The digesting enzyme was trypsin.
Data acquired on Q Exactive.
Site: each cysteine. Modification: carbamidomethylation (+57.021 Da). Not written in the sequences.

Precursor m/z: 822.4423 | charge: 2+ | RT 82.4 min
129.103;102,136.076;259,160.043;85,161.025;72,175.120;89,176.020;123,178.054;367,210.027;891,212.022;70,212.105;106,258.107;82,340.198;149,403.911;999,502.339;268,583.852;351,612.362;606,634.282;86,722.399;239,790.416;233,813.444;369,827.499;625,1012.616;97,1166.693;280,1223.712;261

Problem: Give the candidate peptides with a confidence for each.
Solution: EAGYGPGGKPLDITIR
Chance of being right: 99%

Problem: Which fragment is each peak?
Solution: y1 = 175.120 | y4 = 502.339 | y7 = 827.499 | y9 = 1012.616 | y11 = 1166.693 | y11++ = 583.852 | y12 = 1223.712 | y12++ = 612.362 | y14++ = 722.399 | b3 = 258.107 | parent-H2O++ = 813.444 | int(GPG) = 212.105 | int(PGGK) = 340.198 | Y immonium = 136.076